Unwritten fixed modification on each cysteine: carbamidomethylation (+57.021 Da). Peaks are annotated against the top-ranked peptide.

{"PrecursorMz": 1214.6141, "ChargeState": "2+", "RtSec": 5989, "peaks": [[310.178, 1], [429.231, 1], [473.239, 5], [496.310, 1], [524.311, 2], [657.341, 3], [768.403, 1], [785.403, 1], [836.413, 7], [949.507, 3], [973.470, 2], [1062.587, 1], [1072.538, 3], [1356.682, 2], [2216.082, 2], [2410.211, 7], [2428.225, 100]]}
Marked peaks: y2 +YK (310.178), y3 +Y (473.239), y6 +SYI (836.413), y7 +I (949.507), y8 +L (1062.587), y10 +MY (1356.682), y18 (2216.082), b4 (429.231), b6 +LD (657.341), b7 +Q (785.403), b9 +ST (973.470), b10 +V (1072.538), b5-H2O (524.311), precursor (2428.225)
Likeliest peptide: LVESLDQSTVMYLISYIYYK (0.99)
Mods: none
Formula: C114H174N22O34S
Theoretical neutral mass: 2427.2284 Da
Error: -6.1 ppm
Backbone bonds with an ion: 11 of 19
Source protein: Thyroxine-binding globulin (LOC116062600, A0A8D0A8G9)
Residues: 209-228
Neutral mass: 2427.214 Da
Order not shown by the fragments: L1-V2, E3-S4, L5-D6, S8-T9, M11-Y12, S15-I17, Y19-K20

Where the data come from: Enzymatic digestion was performed using trypsin. For these measurements the instrument was timsTOF Pro.